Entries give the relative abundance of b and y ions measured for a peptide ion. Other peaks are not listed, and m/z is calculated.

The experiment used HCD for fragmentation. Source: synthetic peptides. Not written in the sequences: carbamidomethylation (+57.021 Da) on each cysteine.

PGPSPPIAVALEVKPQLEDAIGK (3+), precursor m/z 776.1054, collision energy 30
(147.113, 23) <y1>
(155.081, 35) <b2>
(204.134, 37) <y2>
(252.134, 6) <b3>
(317.218, 8) <y3>
(339.166, 35) <b4>
(388.255, 15) <y4>
(436.219, 9) <b5>
(485.764, 22) <y9 2+>
(503.282, 5) <y5>
(549.811, 13) <y10 2+>
(599.346, 13) <y11 2+>
(632.325, 7) <y6>
(646.356, 13) <b7>
(717.393, 14) <b8>
(720.409, 7) <y13 2+>
(745.409, 11) <y7>
(755.927, 6) <y14 2+>
(791.454, 12) <b16 2+>
(805.462, 9) <y15 2+>
(816.461, 15) <b9>
(840.980, 9) <y16 2+>
(873.468, 7) <y8>
(887.499, 19) <b10>
(897.522, 7) <y17 2+>
(946.049, 26) <y18 2+>
(970.520, 84) <y9>
(994.575, 100) <y19 2+>
(1000.583, 9) <b11>
(1038.091, 14) <y20 2+>
(1086.617, 8) <y21 2+>
(1098.615, 7) <y10>
(1115.128, 27) <y22 2+>
(1129.625, 16) <b12>
(1228.694, 11) <b13>

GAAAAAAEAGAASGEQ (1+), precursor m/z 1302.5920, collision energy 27
(147.076, 3) <y1>
(200.103, 1) <b3>
(271.140, 6) <b4>
(276.119, 2) <y2>
(333.140, 4) <y3>
(342.177, 17) <b5>
(413.214, 33) <b6>
(420.173, 14) <y4>
(484.251, 35) <b7>
(491.210, 14) <y5>
(562.247, 8) <y6>
(613.294, 77) <b8>
(619.268, 30) <y7>
(684.331, 75) <b9>
(690.305, 53) <y8>
(741.353, 70) <b10>
(812.390, 100) <b11>
(819.348, 26) <y9>
(883.427, 60) <b12>
(890.385, 23) <y10>
(961.422, 12) <y11>
(970.459, 28) <b13>
(1027.480, 5) <b14>
(1032.459, 8) <y12>
(1103.496, 4) <y13>
(1156.523, 23) <b15>
(1174.533, 3) <y14>

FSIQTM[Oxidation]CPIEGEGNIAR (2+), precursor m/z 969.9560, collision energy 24
(175.119, 13) <y1>
(235.108, 8) <b2>
(246.156, 16) <y2>
(348.192, 4) <b3>
(359.240, 7) <y3>
(473.283, 4) <y4>
(476.250, 17) <b4>
(530.305, 29) <y5>
(577.298, 9) <b5>
(608.293, 5) <y11 2+>
(659.347, 6) <y6>
(681.811, 4) <y12 2+>
(716.369, 55) <y7>
(724.333, 11) <b6>
(732.334, 8) <y13 2+>
(796.364, 37) <y14 2+>
(845.411, 40) <y8>
(852.906, 25) <y15 2+>
(884.364, 16) <b7>
(896.422, 2) <y16 2+>
(958.495, 4) <y9>
(1055.548, 100) <y10>
(1094.501, 9) <b9>
(1215.579, 68) <y11>
(1223.543, 10) <b10>
(1362.614, 31) <y12>
(1409.608, 5) <b12>
(1463.662, 53) <y13>
(1580.672, 1) <b14>
(1591.720, 7) <y14>
(1693.756, 2) <b15>
(1764.793, 2) <b16>

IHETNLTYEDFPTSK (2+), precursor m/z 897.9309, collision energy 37
(147.113, 10) <y1>
(234.145, 31) <y2>
(251.150, 100) <b2>
(335.193, 16) <y3>
(380.193, 45) <b3>
(432.245, 85) <y4>
(481.241, 5) <b4>
(579.314, 38) <y5>
(595.283, 15) <b5>
(694.341, 10) <y6>
(708.367, 8) <b6>
(809.415, 5) <b7>
(823.383, 8) <y7>
(841.389, 6) <y14 2+>
(986.447, 6) <y8>
(1087.494, 8) <y9>
(1216.548, 5) <b10>
(1415.669, 6) <y12>
(1544.712, 4) <y13>

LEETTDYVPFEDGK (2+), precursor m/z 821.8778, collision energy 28
(147.113, 16) <y1>
(243.134, 33) <b2>
(372.177, 12) <b3>
(692.325, 100) <y6>
(791.393, 28) <y7>
(1069.484, 22) <y9>
(1170.531, 43) <y10>
(1271.579, 20) <y11>
(1400.622, 10) <y12>

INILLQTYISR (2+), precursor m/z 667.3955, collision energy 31
(175.119, 4) <y1>
(228.134, 100) <b2>
(262.151, 7) <y2>
(341.218, 54) <b3>
(375.235, 5) <y3>
(440.748, 1) <y7 2+>
(454.302, 17) <b4>
(497.290, 1) <y8 2+>
(538.298, 10) <y4>
(567.386, 2) <b5>
(639.346, 25) <y5>
(767.405, 60) <y6>
(880.489, 91) <y7>
(993.573, 74) <y8>
(1106.657, 31) <y9>
(1220.700, 8) <y10>

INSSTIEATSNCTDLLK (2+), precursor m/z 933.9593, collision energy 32
(147.113, 14) <y1>
(228.134, 47) <b2>
(260.197, 14) <y2>
(315.166, 17) <b3>
(373.281, 10) <y3>
(488.308, 14) <y4>
(503.246, 3) <b5>
(589.356, 13) <y5>
(749.386, 15) <y6>
(863.429, 19) <y7>
(950.461, 43) <y8>
(1051.509, 58) <y9>
(1122.546, 76) <y10>
(1251.589, 100) <y11>
(1364.673, 29) <y12>
(1465.720, 24) <y13>
(1552.752, 11) <y14>